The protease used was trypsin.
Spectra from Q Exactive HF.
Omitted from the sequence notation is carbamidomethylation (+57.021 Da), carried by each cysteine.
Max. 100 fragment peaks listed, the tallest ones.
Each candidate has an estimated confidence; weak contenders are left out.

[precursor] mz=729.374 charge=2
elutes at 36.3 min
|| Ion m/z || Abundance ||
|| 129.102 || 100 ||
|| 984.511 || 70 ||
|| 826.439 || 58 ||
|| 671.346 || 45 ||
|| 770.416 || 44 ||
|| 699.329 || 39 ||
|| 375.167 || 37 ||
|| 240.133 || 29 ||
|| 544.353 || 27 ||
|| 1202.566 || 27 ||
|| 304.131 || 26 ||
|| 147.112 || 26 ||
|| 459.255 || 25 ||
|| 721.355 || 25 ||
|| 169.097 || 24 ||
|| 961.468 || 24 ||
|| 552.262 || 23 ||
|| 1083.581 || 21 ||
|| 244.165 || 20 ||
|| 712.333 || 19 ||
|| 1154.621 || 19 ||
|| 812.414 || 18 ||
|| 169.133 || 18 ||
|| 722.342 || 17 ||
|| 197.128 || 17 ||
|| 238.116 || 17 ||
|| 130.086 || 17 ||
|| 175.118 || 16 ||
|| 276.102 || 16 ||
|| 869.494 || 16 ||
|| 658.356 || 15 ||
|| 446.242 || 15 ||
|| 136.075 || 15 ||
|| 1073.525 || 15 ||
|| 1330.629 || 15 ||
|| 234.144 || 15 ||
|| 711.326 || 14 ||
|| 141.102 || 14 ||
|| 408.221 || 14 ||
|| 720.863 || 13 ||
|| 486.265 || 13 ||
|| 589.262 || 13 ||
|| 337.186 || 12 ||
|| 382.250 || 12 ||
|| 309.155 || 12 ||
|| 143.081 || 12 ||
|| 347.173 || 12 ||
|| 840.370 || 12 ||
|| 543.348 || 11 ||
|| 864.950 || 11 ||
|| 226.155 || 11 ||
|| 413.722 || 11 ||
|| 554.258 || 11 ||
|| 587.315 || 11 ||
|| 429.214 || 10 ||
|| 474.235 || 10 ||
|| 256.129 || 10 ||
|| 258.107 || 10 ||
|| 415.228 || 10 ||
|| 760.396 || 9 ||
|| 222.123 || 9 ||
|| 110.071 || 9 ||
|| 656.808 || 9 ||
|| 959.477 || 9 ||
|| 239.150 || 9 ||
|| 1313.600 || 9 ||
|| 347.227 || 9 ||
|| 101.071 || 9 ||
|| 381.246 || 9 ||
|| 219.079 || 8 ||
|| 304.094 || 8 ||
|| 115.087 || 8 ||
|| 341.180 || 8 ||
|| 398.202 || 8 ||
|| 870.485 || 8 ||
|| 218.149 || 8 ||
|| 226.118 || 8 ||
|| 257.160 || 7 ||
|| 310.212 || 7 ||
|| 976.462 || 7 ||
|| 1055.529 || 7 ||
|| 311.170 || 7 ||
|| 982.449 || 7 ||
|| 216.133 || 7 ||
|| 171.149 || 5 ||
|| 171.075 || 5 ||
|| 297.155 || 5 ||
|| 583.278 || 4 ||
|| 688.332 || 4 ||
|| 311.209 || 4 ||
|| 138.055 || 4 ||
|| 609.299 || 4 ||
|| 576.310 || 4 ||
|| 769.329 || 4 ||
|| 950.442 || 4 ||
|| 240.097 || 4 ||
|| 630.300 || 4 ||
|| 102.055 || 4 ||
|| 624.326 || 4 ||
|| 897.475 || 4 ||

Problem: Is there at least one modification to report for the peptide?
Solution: Yes. Modification entry: oxidation on M3.

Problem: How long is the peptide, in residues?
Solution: 15 residues long.

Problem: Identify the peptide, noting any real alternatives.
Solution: VGM(ox)AVDVVGQAGNPK
How sure: very high, 99%

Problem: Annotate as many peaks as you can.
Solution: 101.071: immonium Q | 129.102: a2 | 130.086: y1-NH3 | 147.112: y1 | 226.155: y2-H2O | 240.133: b3-CH4SO | 244.165: y2 | 276.102: int GM(ox)A | 304.131: b3 | 311.170: b4-CH4SO | 341.180: y3-NH3 | 347.173: a4 | 375.167: b4 | 398.202: y4-NH3 | 415.228: y4 | 446.242: a5 | 474.235: b5 | 486.265: y5 | 589.262: b6 | 671.346: y7 | 688.332: b7 | 720.863: parent-NH3++ | 770.416: y8 | 869.494: y9 | 984.511: y10 | 1083.581: y11 | 1154.621: y12